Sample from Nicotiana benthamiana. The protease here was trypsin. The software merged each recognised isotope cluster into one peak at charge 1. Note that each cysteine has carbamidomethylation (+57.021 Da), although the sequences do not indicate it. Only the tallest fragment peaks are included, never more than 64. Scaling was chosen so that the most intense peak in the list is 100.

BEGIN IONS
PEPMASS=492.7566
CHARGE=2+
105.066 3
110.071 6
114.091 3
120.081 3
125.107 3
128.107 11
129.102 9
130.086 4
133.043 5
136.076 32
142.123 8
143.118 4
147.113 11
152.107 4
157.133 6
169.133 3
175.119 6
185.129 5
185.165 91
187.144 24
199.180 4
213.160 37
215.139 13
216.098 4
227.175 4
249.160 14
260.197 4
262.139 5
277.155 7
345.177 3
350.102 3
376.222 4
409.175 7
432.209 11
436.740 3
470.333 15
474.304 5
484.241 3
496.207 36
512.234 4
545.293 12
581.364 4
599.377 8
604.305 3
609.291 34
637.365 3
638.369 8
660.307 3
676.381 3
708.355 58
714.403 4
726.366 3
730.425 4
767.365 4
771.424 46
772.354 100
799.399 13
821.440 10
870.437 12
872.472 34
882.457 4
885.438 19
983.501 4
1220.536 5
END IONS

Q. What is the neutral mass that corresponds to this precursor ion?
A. 983.499 Da, obtained as 2 × (m/z − 1.00728).

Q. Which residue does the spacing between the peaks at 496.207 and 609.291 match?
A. They sit 113.084 apart, and that matches leucine or isoleucine (L/I) (residue mass 113.084).

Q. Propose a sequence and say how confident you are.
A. VLYLSM[+15.9949]DK
Est. probability: 99%

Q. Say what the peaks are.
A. y1 at 147.113, y2 at 262.139, y3 at 409.175, y4 at 496.207, y5 at 609.291, y6 at 772.354, y7 at 885.438, b2 at 213.160, b3 at 376.222, y1-H2O at 129.102, y1-NH3 at 130.086, y3-CH4SO at 345.177, y4-CH4SO at 432.209, y5-CH4SO at 545.293, y6-CH4SO at 708.355, y7-CH4SO at 821.440, a2 at 185.165, prec-NH3++ at 484.241, int. LY-CO at 249.160, int. LY at 277.155, int. SM[+15.9949]D at 350.102, immonium Y at 136.076

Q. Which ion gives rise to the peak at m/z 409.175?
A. m/z 409.175 is y3: the last 3 residues (MDK), charge 1+.

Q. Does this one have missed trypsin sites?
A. There are none.

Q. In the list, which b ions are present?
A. b2 and b3.